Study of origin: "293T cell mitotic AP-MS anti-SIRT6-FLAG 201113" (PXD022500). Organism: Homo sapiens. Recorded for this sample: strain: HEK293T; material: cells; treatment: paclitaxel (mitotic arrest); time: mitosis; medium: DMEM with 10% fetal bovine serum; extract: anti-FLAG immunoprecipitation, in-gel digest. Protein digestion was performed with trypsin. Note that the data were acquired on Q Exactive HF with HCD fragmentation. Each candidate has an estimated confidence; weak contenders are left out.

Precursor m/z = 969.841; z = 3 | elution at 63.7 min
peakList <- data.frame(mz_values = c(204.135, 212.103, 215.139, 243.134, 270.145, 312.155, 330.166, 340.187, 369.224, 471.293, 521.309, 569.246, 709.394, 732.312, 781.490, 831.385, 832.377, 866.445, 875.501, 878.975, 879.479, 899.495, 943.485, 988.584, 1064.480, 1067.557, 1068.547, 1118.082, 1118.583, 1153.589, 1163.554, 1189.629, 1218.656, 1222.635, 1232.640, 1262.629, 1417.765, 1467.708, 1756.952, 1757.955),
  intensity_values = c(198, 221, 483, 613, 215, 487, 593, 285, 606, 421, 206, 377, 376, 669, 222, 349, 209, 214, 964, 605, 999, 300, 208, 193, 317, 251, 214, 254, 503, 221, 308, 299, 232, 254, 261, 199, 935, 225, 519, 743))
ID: LESLSAATTFEPLEPVK(+58.01)DTDIQGFLK, 0.30
Neutral mass: 2906.501 Da
Ions assigned: {"204.135": "y3(2+)", "1222.635": "y10", "1757.955": "y15", "879.479": "y15(2+)", "1118.583": "y19(2+)", "1189.629": "y21(2+)", "243.134": "b2", "330.166": "b3", "312.155": "b3-H2O", "215.139": "a2", "340.187": "internal-EPL"}